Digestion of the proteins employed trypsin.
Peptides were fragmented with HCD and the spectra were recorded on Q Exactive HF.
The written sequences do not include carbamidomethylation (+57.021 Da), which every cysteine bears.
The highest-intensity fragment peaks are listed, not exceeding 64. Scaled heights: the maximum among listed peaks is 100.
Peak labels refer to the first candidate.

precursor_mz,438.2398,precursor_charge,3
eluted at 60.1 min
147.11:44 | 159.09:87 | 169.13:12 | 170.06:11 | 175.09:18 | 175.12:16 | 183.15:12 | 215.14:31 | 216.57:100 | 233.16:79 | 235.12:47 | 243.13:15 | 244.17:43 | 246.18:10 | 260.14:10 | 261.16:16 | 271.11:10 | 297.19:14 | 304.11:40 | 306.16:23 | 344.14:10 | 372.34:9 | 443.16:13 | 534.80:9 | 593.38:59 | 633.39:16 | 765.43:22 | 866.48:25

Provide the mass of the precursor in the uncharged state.
1311.698 Da = 3 × (m/z − 1.00728).

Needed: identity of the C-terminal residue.
Lysine (K)

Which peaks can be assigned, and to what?
147.11 is y1 +K; 246.18 is y2 +V; 593.38 is y5 +PHL; 297.19 is y5 2+; 765.43 is y7 +GD; 866.48 is y8 +T; 261.16 is b2 +LF; 233.16 is a2; 235.12 is PH internal; 159.09 is immonium W

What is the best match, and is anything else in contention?
* LFWTGDPHLVK [near certain, 99%]

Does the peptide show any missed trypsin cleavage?
Count: 0.